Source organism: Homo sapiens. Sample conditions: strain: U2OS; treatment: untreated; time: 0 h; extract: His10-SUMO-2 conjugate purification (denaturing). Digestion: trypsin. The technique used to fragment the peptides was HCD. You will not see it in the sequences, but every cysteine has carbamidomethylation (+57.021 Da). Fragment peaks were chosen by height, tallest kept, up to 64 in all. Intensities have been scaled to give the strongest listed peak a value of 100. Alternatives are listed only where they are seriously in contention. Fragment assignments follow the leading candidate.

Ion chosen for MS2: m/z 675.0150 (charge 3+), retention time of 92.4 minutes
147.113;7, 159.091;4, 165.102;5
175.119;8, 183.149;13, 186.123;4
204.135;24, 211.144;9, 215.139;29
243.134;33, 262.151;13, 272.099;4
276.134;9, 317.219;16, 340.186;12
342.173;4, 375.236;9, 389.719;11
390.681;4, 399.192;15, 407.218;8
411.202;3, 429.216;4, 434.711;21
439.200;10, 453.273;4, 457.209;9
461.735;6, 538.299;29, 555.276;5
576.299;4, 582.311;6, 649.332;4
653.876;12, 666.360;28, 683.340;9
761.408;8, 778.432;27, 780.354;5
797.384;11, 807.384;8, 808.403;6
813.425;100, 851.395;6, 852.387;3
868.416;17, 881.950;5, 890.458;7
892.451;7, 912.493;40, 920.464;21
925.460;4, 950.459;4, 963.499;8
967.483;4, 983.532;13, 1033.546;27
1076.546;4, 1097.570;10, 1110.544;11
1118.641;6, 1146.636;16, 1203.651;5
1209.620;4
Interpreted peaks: 175.12: y1; 262.15: y2; 375.24: y3; 538.30: y4; 666.36: y5; 813.43: y6; 407.22: y6^2; 912.49: y7; 983.53: y8; 1097.57: y9; 890.46: y15^2; 243.13: b2; 340.19: b3; 453.27: b4; 582.31: b5; 925.46: b8; 1110.54: b10; 1209.62: b11; 649.33: y5-NH3; 881.95: y15-NH3^2; 215.14: a2; 183.15: internal PI-CO; 211.14: internal PI; 276.13: internal FQ; 439.20: internal FQY; 555.28: internal PIETN; 683.34: internal PIETNQ
Proposed peptides: {"LEPIETNQNAVFQYISR with an M+1 precursor": "strong, 90%"}
Modifications: none
Monoisotopic mass: 2021.0218 Da
Intensity explained: 55%
Backbone bonds with an ion: 13 of 16
Protein match: Zinc finger protein 800 (ZNF800, Q2TB10)